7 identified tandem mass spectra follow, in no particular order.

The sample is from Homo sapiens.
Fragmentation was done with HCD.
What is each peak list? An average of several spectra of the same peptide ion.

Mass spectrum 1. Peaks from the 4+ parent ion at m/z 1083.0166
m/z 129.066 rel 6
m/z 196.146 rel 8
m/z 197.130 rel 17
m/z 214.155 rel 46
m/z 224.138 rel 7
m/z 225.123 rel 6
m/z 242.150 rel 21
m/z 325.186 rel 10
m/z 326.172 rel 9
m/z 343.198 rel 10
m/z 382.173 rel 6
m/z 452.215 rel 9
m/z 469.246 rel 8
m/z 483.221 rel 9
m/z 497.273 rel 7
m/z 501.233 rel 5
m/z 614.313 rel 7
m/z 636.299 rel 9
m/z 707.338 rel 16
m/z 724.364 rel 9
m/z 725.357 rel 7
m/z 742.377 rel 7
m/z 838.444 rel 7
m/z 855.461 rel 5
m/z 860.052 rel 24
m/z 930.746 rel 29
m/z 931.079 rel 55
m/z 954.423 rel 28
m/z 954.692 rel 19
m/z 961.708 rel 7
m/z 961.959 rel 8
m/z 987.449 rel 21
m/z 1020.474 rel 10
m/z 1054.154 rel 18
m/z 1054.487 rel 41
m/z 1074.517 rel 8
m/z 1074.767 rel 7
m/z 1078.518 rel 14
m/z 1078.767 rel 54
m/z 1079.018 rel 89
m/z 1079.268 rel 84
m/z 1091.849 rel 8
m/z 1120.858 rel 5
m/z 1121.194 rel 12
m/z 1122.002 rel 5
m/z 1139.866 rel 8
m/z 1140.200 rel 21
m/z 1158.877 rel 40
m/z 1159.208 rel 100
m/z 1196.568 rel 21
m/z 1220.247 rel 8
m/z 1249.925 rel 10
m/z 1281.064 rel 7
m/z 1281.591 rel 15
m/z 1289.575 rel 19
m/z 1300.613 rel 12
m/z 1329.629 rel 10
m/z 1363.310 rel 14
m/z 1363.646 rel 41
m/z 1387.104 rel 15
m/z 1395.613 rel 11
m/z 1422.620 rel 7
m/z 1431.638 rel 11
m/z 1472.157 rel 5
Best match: QITSGPSAIGGSITVVAPDSC(+57.02)APC(+57.02)QPRSSSFSC(+57.02)GSSRSVRFA - 0.90
Marked peaks:
m/z 129.066 rel 6 ion n/a
m/z 196.146 rel 8 ion n/a
m/z 197.130 rel 17 ion n/a
m/z 214.155 rel 46 ion a2
m/z 224.138 rel 7 ion b2-H2O
m/z 225.123 rel 6 ion b2-NH3
m/z 242.150 rel 21 ion b2
m/z 325.186 rel 10 ion b3-H2O
m/z 326.172 rel 9 ion b3-NH3
m/z 343.198 rel 10 ion b3
m/z 382.173 rel 6 ion n/a
m/z 452.215 rel 9 ion n/a
m/z 469.246 rel 8 ion b5-H2O
m/z 483.221 rel 9 ion n/a
m/z 497.273 rel 7 ion n/a
m/z 501.233 rel 5 ion n/a
m/z 614.313 rel 7 ion n/a
m/z 636.299 rel 9 ion n/a
m/z 707.338 rel 16 ion n/a
m/z 724.364 rel 9 ion n/a
m/z 725.357 rel 7 ion n/a
m/z 742.377 rel 7 ion b8
m/z 838.444 rel 7 ion n/a
m/z 855.461 rel 5 ion b9
m/z 860.052 rel 24 ion y23 3+
m/z 930.746 rel 29 ion y25 3+
m/z 931.079 rel 55 ion y25 3+ 13C
m/z 954.423 rel 28 ion y26 3+
m/z 954.692 rel 19 ion n/a
m/z 961.708 rel 7 ion n/a
m/z 961.959 rel 8 ion n/a
m/z 987.449 rel 21 ion y27 3+
m/z 1020.474 rel 10 ion y28 3+
m/z 1054.154 rel 18 ion y29 3+
m/z 1054.487 rel 41 ion y29 3+ 13C
m/z 1074.517 rel 8 ion n/a
m/z 1074.767 rel 7 ion n/a
m/z 1078.518 rel 14 ion p-H2O 4+
m/z 1078.767 rel 54 ion p-NH3 4+
m/z 1079.018 rel 89 ion p-NH3 4+ 13C
m/z 1079.268 rel 84 ion p-NH3 4+ 13C2
m/z 1091.849 rel 8 ion y30 3+
m/z 1120.858 rel 5 ion y31 3+
m/z 1121.194 rel 12 ion y31 3+ 13C
m/z 1122.002 rel 5 ion y20-NH3 2+
m/z 1139.866 rel 8 ion y32 3+
m/z 1140.200 rel 21 ion y32 3+ 13C
m/z 1158.877 rel 40 ion y33 3+
m/z 1159.208 rel 100 ion y33 3+ 13C
m/z 1196.568 rel 21 ion y34 3+
m/z 1220.247 rel 8 ion y35 3+
m/z 1249.925 rel 10 ion n/a
m/z 1281.064 rel 7 ion y23-NH3 2+
m/z 1281.591 rel 15 ion n/a
m/z 1289.575 rel 19 ion y23 2+
m/z 1300.613 rel 12 ion y38 3+
m/z 1329.629 rel 10 ion y39 3+
m/z 1363.310 rel 14 ion y40 3+
m/z 1363.646 rel 41 ion y40 3+ 13C
m/z 1387.104 rel 15 ion y25-NH3 2+
m/z 1395.613 rel 11 ion y25 2+
m/z 1422.620 rel 7 ion y26-NH3 2+
m/z 1431.638 rel 11 ion n/a
m/z 1472.157 rel 5 ion y27-NH3 2+

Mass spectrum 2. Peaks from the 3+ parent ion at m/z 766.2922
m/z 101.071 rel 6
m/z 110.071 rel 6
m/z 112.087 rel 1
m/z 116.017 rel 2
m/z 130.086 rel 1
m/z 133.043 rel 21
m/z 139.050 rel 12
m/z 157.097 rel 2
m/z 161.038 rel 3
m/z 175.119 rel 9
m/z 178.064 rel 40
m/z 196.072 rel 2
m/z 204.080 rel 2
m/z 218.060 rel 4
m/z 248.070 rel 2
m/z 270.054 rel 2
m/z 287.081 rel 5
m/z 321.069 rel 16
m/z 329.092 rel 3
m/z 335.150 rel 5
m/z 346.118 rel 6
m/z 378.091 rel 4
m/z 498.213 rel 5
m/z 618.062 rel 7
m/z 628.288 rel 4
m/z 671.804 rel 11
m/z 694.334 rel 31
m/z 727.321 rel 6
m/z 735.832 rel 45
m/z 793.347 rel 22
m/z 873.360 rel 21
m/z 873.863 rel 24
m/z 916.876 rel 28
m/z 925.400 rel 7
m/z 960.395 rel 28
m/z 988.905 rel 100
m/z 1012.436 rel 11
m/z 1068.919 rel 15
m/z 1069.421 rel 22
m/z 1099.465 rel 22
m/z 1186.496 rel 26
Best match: C(+57.02)C(+57.02)GSSC(+57.02)DQSSSC(+57.02)APVYC(+57.02)RR - 0.99
Marked peaks:
m/z 101.071 rel 6 ion imm(Q)
m/z 110.071 rel 6 ion n/a
m/z 112.087 rel 1 ion imm(R-NH3)
m/z 116.017 rel 2 ion n/a
m/z 130.086 rel 1 ion n/a
m/z 133.043 rel 21 ion a1
m/z 139.050 rel 12 ion n/a
m/z 157.097 rel 2 ion n/a
m/z 161.038 rel 3 ion n/a
m/z 175.119 rel 9 ion y1
m/z 178.064 rel 40 ion n/a
m/z 196.072 rel 2 ion n/a
m/z 204.080 rel 2 ion n/a
m/z 218.060 rel 4 ion internal-C(+57.02)G
m/z 248.070 rel 2 ion internal-SC(+57.02)
m/z 270.054 rel 2 ion n/a
m/z 287.081 rel 5 ion n/a
m/z 321.069 rel 16 ion b2
m/z 329.092 rel 3 ion n/a
m/z 335.150 rel 5 ion n/a
m/z 346.118 rel 6 ion n/a
m/z 378.091 rel 4 ion b3
m/z 498.213 rel 5 ion n/a
m/z 618.062 rel 7 ion n/a
m/z 628.288 rel 4 ion y10 2+
m/z 671.804 rel 11 ion y11 2+
m/z 694.334 rel 31 ion n/a
m/z 727.321 rel 6 ion y12-NH3 2+
m/z 735.832 rel 45 ion y12 2+
m/z 793.347 rel 22 ion y13 2+
m/z 873.360 rel 21 ion y14 2+
m/z 873.863 rel 24 ion y14 2+ 13C
m/z 916.876 rel 28 ion y15 2+
m/z 925.400 rel 7 ion n/a
m/z 960.395 rel 28 ion y16 2+
m/z 988.905 rel 100 ion y17 2+
m/z 1012.436 rel 11 ion n/a
m/z 1068.919 rel 15 ion y18 2+
m/z 1069.421 rel 22 ion y18 2+ 13C
m/z 1099.465 rel 22 ion n/a
m/z 1186.496 rel 26 ion n/a

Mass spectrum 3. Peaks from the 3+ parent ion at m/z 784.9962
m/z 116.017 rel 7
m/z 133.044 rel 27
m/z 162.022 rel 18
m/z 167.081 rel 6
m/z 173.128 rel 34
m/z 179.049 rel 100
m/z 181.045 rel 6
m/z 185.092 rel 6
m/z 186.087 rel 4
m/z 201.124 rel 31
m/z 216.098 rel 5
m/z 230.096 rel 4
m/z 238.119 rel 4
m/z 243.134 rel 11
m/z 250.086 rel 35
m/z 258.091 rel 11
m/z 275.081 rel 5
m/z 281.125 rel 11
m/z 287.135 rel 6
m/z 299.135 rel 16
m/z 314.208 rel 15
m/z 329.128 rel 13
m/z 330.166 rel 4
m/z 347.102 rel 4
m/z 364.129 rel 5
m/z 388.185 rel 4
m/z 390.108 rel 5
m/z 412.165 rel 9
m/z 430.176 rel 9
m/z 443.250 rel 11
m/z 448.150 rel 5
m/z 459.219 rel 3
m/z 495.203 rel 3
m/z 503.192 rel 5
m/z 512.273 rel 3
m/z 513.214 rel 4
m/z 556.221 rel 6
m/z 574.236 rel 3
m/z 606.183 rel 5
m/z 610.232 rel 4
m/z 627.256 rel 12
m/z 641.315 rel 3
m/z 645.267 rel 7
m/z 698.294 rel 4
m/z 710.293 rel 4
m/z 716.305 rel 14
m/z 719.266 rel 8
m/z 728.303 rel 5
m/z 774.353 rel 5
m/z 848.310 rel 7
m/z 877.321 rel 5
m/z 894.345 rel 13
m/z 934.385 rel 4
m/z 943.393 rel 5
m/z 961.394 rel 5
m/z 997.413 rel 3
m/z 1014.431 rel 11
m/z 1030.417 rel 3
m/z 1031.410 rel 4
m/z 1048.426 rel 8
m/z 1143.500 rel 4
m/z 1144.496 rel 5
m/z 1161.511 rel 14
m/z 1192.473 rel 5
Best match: SLLESEDC(+57.02)NLPSNPC(+57.02)ATTNAC(+57.02) - 0.99
Marked peaks:
m/z 116.017 rel 7 ion n/a
m/z 133.044 rel 27 ion imm(C(cam))
m/z 162.022 rel 18 ion n/a
m/z 167.081 rel 6 ion internal-PS-H2O
m/z 173.128 rel 34 ion a2
m/z 179.049 rel 100 ion y1
m/z 181.045 rel 6 ion n/a
m/z 185.092 rel 6 ion internal-PS
m/z 186.087 rel 4 ion internal-NA
m/z 201.124 rel 31 ion b2
m/z 216.098 rel 5 ion internal-TN
m/z 230.096 rel 4 ion internal-PC(+57.02)-CO
m/z 238.119 rel 4 ion n/a
m/z 243.134 rel 11 ion internal-LE
m/z 250.086 rel 35 ion y2
m/z 258.091 rel 11 ion internal-PC(+57.02)
m/z 275.081 rel 5 ion internal-C(+57.02)N
m/z 281.125 rel 11 ion internal-PSN-H2O
m/z 287.135 rel 6 ion internal-TNA
m/z 299.135 rel 16 ion internal-PSN
m/z 314.208 rel 15 ion b3
m/z 329.128 rel 13 ion internal-PC(+57.02)A
m/z 330.166 rel 4 ion internal-LES
m/z 347.102 rel 4 ion y3-NH3
m/z 364.129 rel 5 ion y3
m/z 388.185 rel 4 ion internal-ATTN
m/z 390.108 rel 5 ion internal-DC(+57.02)N
m/z 412.165 rel 9 ion n/a
m/z 430.176 rel 9 ion internal-PC(+57.02)AT
m/z 443.250 rel 11 ion b4
m/z 448.150 rel 5 ion y4-NH3
m/z 459.219 rel 3 ion n/a
m/z 495.203 rel 3 ion n/a
m/z 503.192 rel 5 ion internal-DC(+57.02)NL
m/z 512.273 rel 3 ion b5-H2O
m/z 513.214 rel 4 ion n/a
m/z 556.221 rel 6 ion internal-PSNPC(+57.02)
m/z 574.236 rel 3 ion n/a
m/z 606.183 rel 5 ion n/a
m/z 610.232 rel 4 ion n/a
m/z 627.256 rel 12 ion internal-PSNPC(+57.02)A
m/z 641.315 rel 3 ion b6-H2O
m/z 645.267 rel 7 ion internal-PC(+57.02)ATTN
m/z 698.294 rel 4 ion n/a
m/z 710.293 rel 4 ion n/a
m/z 716.305 rel 14 ion n/a
m/z 719.266 rel 8 ion n/a
m/z 728.303 rel 5 ion n/a
m/z 774.353 rel 5 ion b7
m/z 848.310 rel 7 ion n/a
m/z 877.321 rel 5 ion y8-NH3
m/z 894.345 rel 13 ion y8
m/z 934.385 rel 4 ion b8
m/z 943.393 rel 5 ion n/a
m/z 961.394 rel 5 ion n/a
m/z 997.413 rel 3 ion n/a
m/z 1014.431 rel 11 ion n/a
m/z 1030.417 rel 3 ion b9-H2O
m/z 1031.410 rel 4 ion b9-H2O 13C
m/z 1048.426 rel 8 ion b9
m/z 1143.500 rel 4 ion b10-H2O
m/z 1144.496 rel 5 ion b10-H2O 13C
m/z 1161.511 rel 14 ion b10
m/z 1192.473 rel 5 ion y11

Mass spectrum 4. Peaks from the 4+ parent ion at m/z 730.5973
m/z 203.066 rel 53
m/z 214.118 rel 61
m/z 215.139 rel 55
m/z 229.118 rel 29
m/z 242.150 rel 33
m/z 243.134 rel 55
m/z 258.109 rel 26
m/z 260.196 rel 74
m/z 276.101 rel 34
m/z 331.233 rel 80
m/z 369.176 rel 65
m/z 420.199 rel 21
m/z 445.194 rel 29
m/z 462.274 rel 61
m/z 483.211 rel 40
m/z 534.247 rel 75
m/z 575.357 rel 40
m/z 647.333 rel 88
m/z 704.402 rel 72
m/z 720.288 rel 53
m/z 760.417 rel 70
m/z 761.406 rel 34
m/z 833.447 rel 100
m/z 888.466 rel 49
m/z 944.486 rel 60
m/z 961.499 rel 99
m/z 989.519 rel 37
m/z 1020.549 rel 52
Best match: NLTM(+15.99)EKSDLEM(+15.99)QYETLQEELMALK - 0.90
Marked peaks:
m/z 203.066 rel 53 ion n/a
m/z 214.118 rel 61 ion n/a
m/z 215.139 rel 55 ion n/a
m/z 229.118 rel 29 ion n/a
m/z 242.150 rel 33 ion n/a
m/z 243.134 rel 55 ion n/a
m/z 258.109 rel 26 ion n/a
m/z 260.196 rel 74 ion y2
m/z 276.101 rel 34 ion n/a
m/z 331.233 rel 80 ion y3
m/z 369.176 rel 65 ion n/a
m/z 420.199 rel 21 ion n/a
m/z 445.194 rel 29 ion internal-SDLE
m/z 462.274 rel 61 ion y4
m/z 483.211 rel 40 ion n/a
m/z 534.247 rel 75 ion n/a
m/z 575.357 rel 40 ion y5
m/z 647.333 rel 88 ion n/a
m/z 704.402 rel 72 ion y6
m/z 720.288 rel 53 ion n/a
m/z 760.417 rel 70 ion n/a
m/z 761.406 rel 34 ion n/a
m/z 833.447 rel 100 ion y7
m/z 888.466 rel 49 ion n/a
m/z 944.486 rel 60 ion n/a
m/z 961.499 rel 99 ion y8
m/z 989.519 rel 37 ion n/a
m/z 1020.549 rel 52 ion n/a

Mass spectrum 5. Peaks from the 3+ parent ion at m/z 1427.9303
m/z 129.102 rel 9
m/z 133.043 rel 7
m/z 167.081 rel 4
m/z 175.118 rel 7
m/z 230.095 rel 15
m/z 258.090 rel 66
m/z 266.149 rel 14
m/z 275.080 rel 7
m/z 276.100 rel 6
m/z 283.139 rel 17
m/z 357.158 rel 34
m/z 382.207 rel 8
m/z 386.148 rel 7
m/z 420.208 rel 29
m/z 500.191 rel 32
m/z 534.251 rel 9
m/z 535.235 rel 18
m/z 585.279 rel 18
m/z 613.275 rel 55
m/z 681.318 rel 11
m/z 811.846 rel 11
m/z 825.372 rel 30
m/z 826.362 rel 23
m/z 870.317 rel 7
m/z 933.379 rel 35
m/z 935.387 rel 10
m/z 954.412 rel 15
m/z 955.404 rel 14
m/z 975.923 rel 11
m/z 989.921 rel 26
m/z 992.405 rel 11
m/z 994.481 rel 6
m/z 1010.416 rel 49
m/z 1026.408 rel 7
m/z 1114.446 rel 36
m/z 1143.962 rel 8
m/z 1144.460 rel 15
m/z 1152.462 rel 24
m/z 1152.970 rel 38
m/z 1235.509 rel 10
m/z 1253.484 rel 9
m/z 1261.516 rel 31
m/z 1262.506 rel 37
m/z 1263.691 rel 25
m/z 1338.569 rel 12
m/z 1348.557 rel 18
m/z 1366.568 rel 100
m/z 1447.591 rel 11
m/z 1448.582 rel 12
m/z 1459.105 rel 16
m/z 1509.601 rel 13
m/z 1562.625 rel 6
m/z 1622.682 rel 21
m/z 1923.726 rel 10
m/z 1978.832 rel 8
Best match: PC(+57.02)VPPSC(+57.02)HGC(+57.02)TLPGAC(+57.02)NIPANVSNC(+57.02)NWFC(+57.02)EGSFNGSEK - 0.90
Marked peaks:
m/z 129.102 rel 9 ion y1-H2O
m/z 133.043 rel 7 ion imm(C(cam))
m/z 167.081 rel 4 ion n/a
m/z 175.118 rel 7 ion n/a
m/z 230.095 rel 15 ion a2
m/z 258.090 rel 66 ion b2
m/z 266.149 rel 14 ion n/a
m/z 275.080 rel 7 ion internal-C(+57.02)N
m/z 276.100 rel 6 ion n/a
m/z 283.139 rel 17 ion internal-PAN
m/z 357.158 rel 34 ion b3
m/z 382.207 rel 8 ion internal-PANV
m/z 386.148 rel 7 ion internal-PGAC(+57.02)
m/z 420.208 rel 29 ion y4
m/z 500.191 rel 32 ion internal-PGAC(+57.02)N
m/z 534.251 rel 9 ion y5
m/z 535.235 rel 18 ion n/a
m/z 585.279 rel 18 ion n/a
m/z 613.275 rel 55 ion internal-PGAC(+57.02)NI
m/z 681.318 rel 11 ion y6
m/z 811.846 rel 11 ion n/a
m/z 825.372 rel 30 ion y8
m/z 826.362 rel 23 ion y8 13C
m/z 870.317 rel 7 ion n/a
m/z 933.379 rel 35 ion b17 2+
m/z 935.387 rel 10 ion b8
m/z 954.412 rel 15 ion y9
m/z 955.404 rel 14 ion y9 13C
m/z 975.923 rel 11 ion n/a
m/z 989.921 rel 26 ion b18 2+
m/z 992.405 rel 11 ion b9
m/z 994.481 rel 6 ion n/a
m/z 1010.416 rel 49 ion n/a
m/z 1026.408 rel 7 ion n/a
m/z 1114.446 rel 36 ion y10
m/z 1143.962 rel 8 ion y20-NH3 2+
m/z 1144.460 rel 15 ion y20-NH3 2+ 13C
m/z 1152.462 rel 24 ion n/a
m/z 1152.970 rel 38 ion n/a
m/z 1235.509 rel 10 ion n/a
m/z 1253.484 rel 9 ion b11
m/z 1261.516 rel 31 ion y11
m/z 1262.506 rel 37 ion y11 13C
m/z 1263.691 rel 25 ion n/a
m/z 1338.569 rel 12 ion a12
m/z 1348.557 rel 18 ion b12-H2O
m/z 1366.568 rel 100 ion b12
m/z 1447.591 rel 11 ion y12
m/z 1448.582 rel 12 ion y12 13C
m/z 1459.105 rel 16 ion n/a
m/z 1509.601 rel 13 ion n/a
m/z 1562.625 rel 6 ion n/a
m/z 1622.682 rel 21 ion n/a
m/z 1923.726 rel 10 ion n/a
m/z 1978.832 rel 8 ion b18

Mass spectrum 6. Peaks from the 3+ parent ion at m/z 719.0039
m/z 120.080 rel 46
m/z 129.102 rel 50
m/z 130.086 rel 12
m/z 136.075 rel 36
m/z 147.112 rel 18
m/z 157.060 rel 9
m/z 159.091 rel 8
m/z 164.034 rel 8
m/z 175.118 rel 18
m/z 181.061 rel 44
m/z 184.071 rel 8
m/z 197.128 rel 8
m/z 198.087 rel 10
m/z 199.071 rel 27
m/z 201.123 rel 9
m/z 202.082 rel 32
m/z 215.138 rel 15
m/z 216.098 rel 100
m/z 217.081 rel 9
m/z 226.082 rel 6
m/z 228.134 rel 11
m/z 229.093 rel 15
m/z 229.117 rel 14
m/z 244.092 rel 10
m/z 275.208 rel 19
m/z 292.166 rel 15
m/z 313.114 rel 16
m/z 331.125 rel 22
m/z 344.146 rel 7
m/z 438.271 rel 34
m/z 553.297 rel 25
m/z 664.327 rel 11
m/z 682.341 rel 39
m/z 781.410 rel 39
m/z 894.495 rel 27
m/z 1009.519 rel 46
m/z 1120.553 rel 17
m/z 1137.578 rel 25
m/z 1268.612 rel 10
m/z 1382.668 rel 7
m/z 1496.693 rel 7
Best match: SQNSELNNMQDLVEDYKK - 0.99
Marked peaks:
m/z 120.080 rel 46 ion n/a
m/z 129.102 rel 50 ion y1-H2O
m/z 130.086 rel 12 ion y1-NH3
m/z 136.075 rel 36 ion imm(Y)
m/z 147.112 rel 18 ion y1
m/z 157.060 rel 9 ion n/a
m/z 159.091 rel 8 ion n/a
m/z 164.034 rel 8 ion n/a
m/z 175.118 rel 18 ion n/a
m/z 181.061 rel 44 ion n/a
m/z 184.071 rel 8 ion internal-NS-H2O
m/z 197.128 rel 8 ion n/a
m/z 198.087 rel 10 ion b2-H2O
m/z 199.071 rel 27 ion b2-NH3
m/z 201.123 rel 9 ion internal-DL-CO
m/z 202.082 rel 32 ion internal-NS
m/z 215.138 rel 15 ion n/a
m/z 216.098 rel 100 ion b2
m/z 217.081 rel 9 ion internal-SE
m/z 226.082 rel 6 ion n/a
m/z 228.134 rel 11 ion internal-LN
m/z 229.093 rel 15 ion internal-NN
m/z 229.117 rel 14 ion internal-DL
m/z 244.092 rel 10 ion internal-QD
m/z 275.208 rel 19 ion y2
m/z 292.166 rel 15 ion internal-YK
m/z 313.114 rel 16 ion b3-NH3
m/z 331.125 rel 22 ion internal-NSE
m/z 344.146 rel 7 ion internal-VED
m/z 438.271 rel 34 ion y3
m/z 553.297 rel 25 ion y4
m/z 664.327 rel 11 ion y5-H2O
m/z 682.341 rel 39 ion y5
m/z 781.410 rel 39 ion y6
m/z 894.495 rel 27 ion y7
m/z 1009.519 rel 46 ion y8
m/z 1120.553 rel 17 ion y9-NH3
m/z 1137.578 rel 25 ion y9
m/z 1268.612 rel 10 ion y10
m/z 1382.668 rel 7 ion y11
m/z 1496.693 rel 7 ion y12

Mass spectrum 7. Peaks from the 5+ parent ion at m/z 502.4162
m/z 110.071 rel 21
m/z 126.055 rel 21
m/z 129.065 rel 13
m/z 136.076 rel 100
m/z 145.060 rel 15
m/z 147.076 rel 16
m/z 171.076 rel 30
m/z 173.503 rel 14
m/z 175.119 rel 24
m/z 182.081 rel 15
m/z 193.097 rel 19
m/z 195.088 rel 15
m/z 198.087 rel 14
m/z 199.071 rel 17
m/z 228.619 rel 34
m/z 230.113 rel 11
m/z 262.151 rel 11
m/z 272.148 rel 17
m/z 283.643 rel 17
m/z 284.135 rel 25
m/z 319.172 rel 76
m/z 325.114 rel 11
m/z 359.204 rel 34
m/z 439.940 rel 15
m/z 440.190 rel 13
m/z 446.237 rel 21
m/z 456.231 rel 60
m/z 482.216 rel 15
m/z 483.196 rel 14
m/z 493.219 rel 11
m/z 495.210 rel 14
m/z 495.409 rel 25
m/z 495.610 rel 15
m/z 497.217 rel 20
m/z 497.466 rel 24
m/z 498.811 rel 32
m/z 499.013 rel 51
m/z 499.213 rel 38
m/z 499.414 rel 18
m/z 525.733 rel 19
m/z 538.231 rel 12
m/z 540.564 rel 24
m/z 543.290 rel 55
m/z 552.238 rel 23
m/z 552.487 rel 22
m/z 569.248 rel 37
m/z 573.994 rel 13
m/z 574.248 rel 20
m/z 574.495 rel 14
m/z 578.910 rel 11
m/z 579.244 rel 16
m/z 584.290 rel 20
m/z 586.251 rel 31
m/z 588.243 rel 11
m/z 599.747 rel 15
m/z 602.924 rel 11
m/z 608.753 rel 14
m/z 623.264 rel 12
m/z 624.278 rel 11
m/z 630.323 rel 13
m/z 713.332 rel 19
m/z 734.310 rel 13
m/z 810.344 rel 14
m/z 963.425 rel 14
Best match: QSSGYTQHGSGSGHSSSYEQHGSR - 0.99
Marked peaks:
m/z 110.071 rel 21 ion imm(H)
m/z 126.055 rel 21 ion n/a
m/z 129.065 rel 13 ion n/a
m/z 136.076 rel 100 ion imm(Y)
m/z 145.060 rel 15 ion internal-SG
m/z 147.076 rel 16 ion n/a
m/z 171.076 rel 30 ion n/a
m/z 173.503 rel 14 ion n/a
m/z 175.119 rel 24 ion y1
m/z 182.081 rel 15 ion n/a
m/z 193.097 rel 19 ion n/a
m/z 195.088 rel 15 ion internal-HG
m/z 198.087 rel 14 ion b2-H2O
m/z 199.071 rel 17 ion b2-NH3
m/z 228.619 rel 34 ion y4 2+
m/z 230.113 rel 11 ion internal-TQ
m/z 262.151 rel 11 ion y2
m/z 272.148 rel 17 ion n/a
m/z 283.643 rel 17 ion y5-H2O 2+
m/z 284.135 rel 25 ion y5-NH3 2+
m/z 319.172 rel 76 ion y3
m/z 325.114 rel 11 ion n/a
m/z 359.204 rel 34 ion n/a
m/z 439.940 rel 15 ion n/a
m/z 440.190 rel 13 ion n/a
m/z 446.237 rel 21 ion n/a
m/z 456.231 rel 60 ion y4
m/z 482.216 rel 15 ion y8 2+
m/z 483.196 rel 14 ion n/a
m/z 493.219 rel 11 ion n/a
m/z 495.210 rel 14 ion n/a
m/z 495.409 rel 25 ion n/a
m/z 495.610 rel 15 ion n/a
m/z 497.217 rel 20 ion n/a
m/z 497.466 rel 24 ion n/a
m/z 498.811 rel 32 ion p-H2O 5+
m/z 499.013 rel 51 ion p-NH3 5+
m/z 499.213 rel 38 ion p-NH3 5+ 13C
m/z 499.414 rel 18 ion p-NH3 5+ 13C2
m/z 525.733 rel 19 ion y9 2+
m/z 538.231 rel 12 ion n/a
m/z 540.564 rel 24 ion y16 3+
m/z 543.290 rel 55 ion n/a
m/z 552.238 rel 23 ion n/a
m/z 552.487 rel 22 ion n/a
m/z 569.248 rel 37 ion y10 2+
m/z 573.994 rel 13 ion n/a
m/z 574.248 rel 20 ion n/a
m/z 574.495 rel 14 ion n/a
m/z 578.910 rel 11 ion n/a
m/z 579.244 rel 16 ion n/a
m/z 584.290 rel 20 ion y5
m/z 586.251 rel 31 ion y17 3+
m/z 588.243 rel 11 ion n/a
m/z 599.747 rel 15 ion n/a
m/z 602.924 rel 11 ion n/a
m/z 608.753 rel 14 ion b13-H2O 2+
m/z 623.264 rel 12 ion n/a
m/z 624.278 rel 11 ion n/a
m/z 630.323 rel 13 ion n/a
m/z 713.332 rel 19 ion y6
m/z 734.310 rel 13 ion b7-H2O
m/z 810.344 rel 14 ion y16 2+
m/z 963.425 rel 14 ion y8